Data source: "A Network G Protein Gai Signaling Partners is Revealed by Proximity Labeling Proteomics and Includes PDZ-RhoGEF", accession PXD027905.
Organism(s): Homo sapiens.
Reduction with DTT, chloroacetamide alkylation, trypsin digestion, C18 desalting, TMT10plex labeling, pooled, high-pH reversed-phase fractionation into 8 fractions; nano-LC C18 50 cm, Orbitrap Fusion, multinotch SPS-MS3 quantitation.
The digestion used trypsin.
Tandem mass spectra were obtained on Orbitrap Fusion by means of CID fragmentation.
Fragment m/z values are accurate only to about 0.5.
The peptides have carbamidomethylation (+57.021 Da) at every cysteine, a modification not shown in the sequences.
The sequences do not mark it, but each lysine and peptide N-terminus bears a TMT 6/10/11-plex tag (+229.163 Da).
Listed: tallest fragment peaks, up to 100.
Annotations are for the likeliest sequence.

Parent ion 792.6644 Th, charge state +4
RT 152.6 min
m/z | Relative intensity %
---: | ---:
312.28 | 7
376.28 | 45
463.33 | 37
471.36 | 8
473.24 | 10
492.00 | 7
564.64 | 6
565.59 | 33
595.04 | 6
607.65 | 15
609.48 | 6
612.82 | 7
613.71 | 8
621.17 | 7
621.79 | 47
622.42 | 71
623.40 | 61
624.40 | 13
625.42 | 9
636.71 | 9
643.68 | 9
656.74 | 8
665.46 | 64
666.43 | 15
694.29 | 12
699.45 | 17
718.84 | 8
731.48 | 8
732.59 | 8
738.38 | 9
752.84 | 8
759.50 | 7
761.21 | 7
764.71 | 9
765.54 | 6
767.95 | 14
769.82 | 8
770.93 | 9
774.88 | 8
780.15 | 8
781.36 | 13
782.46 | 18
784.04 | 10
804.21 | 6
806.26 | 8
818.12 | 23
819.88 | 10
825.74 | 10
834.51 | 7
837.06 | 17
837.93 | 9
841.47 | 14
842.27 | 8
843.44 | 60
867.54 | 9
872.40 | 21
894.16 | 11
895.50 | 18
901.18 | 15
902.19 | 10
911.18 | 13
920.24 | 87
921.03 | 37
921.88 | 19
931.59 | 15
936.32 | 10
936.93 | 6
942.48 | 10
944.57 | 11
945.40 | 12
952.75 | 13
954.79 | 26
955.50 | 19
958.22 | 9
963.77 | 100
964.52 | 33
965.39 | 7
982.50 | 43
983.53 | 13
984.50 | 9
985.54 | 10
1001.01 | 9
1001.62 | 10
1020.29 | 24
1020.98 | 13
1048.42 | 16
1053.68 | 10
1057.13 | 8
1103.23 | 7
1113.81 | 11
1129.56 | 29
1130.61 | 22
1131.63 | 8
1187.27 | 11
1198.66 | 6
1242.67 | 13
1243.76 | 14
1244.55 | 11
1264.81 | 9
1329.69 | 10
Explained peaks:
- y16^2+, 963.77
- y15^2+, 920.24
- b9^2+, 665.46
- y3, 623.40
- b8^2+, 621.79
- y1, 376.28
- b6, 982.50
- y2, 463.33
- b6-H2O, 964.52
- b7, 1129.56
- y17^2+, 1020.29
- b7 iso1, 1130.61
- y10^2+, 699.45
- b13-H2O^2+, 841.47
- b6 iso1, 983.53
- y3 iso1, 624.40
- b8, 1242.67
- y4, 694.29
- b19^2+, 1187.27
- b18^2+, 1113.81
- y6, 942.48
- b9, 1329.69
- b4, 738.38
- b5, 867.54
- b17^2+, 1057.13
- y3^2+, 312.28
- b6-H2O iso1, 965.39
Likeliest peptide: FDVFEDFISPTTAAQTLLFTACSK
ID confidence: very high, 99%
Modified residues: only the fixed ones
Explained intensity: 45%
Bonds covered: 14 of 23
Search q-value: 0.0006
Taxon: Homo sapiens
Measured neutral mass: 3166.628 Da
Stretches of unproven order: F1-F4, P10-A14, Q15-L17